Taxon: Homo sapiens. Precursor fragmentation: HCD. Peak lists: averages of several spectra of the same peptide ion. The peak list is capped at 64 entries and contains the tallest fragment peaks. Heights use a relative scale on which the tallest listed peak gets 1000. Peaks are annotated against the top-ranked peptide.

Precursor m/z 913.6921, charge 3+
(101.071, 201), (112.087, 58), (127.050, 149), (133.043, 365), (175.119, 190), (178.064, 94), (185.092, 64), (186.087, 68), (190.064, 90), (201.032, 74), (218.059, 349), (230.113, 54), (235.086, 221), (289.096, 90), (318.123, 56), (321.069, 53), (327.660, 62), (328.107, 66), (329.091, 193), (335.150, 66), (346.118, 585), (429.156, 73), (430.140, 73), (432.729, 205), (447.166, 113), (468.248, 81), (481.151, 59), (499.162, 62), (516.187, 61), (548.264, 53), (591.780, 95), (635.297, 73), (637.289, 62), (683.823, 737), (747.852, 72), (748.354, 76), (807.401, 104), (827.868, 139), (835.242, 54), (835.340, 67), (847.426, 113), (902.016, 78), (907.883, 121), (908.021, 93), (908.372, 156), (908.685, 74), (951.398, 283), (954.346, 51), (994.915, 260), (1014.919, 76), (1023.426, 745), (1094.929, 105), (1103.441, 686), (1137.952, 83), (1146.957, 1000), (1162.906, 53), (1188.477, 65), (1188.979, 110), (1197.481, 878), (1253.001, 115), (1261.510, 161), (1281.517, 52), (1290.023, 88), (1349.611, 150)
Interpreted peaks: 175.12 (y1) | 327.66 (y4++) | 432.73 (y6++) | 468.25 (y7++) | 548.26 (y8++) | 591.78 (y9++) | 635.30 (y10++) | 683.82 (y11++) | 747.85 (y12++) | 827.87 (y13++) | 907.88 (y14++) | 951.40 (y15++) | 994.92 (y16++) | 1023.43 (y17++) | 1103.44 (y18++) | 1146.96 (y19++) | 1197.48 (y20++) | 1261.51 (y21++) | 1290.02 (y22++) | 218.06 (b2) | 346.12 (b3) | 447.17 (b4) | 637.29 (y4-NH3) | 847.43 (y6-NH3) | 1349.61 (y11-NH3) | 1014.92 (y17-NH3++) | 1094.93 (y18-NH3++) | 1137.95 (y19-H2O++) | 1188.48 (y20-H2O++) | 1253.00 (y21-NH3++) | 1281.52 (y22-NH3++) | 328.11 (b3-H2O) | 329.09 (b3-NH3) | 429.16 (b4-H2O) | 430.14 (b4-NH3) | 516.19 (b5-H2O) | 133.04 (a1) | 190.06 (a2) | 318.12 (a3) | 908.02 (prec-NH3+++) | 185.09 (int. PS) | 186.09 (int. GQ) | 230.11 (int. QT) | 289.10 (int. C(cam)Q) | 321.07 (int. C(cam)C(cam)) | 101.07 (imm. Q) | 112.09 (imm. R-NH3) | 748.35 (y12++ iso1) | 908.37 (y14++ iso1) | 1188.98 (y20-H2O++ iso1)
Peptide candidates:
1. C(cam)GQTSC(cam)GSSC(cam)C(cam)QPSSC(cam)APIYC(cam)RR 0.99
PTMs: carbamidomethylation on C1, carbamidomethylation on C6, carbamidomethylation on C10, carbamidomethylation on C11, carbamidomethylation on C16 and carbamidomethylation on C21
Elemental formula: C103H167N37O39S6
From protein: Keratin-associated protein 9-7 (KRTAP9-7, A8MTY7)
Species: Homo sapiens
Order not shown by the fragments: P18-I19, Y20-R22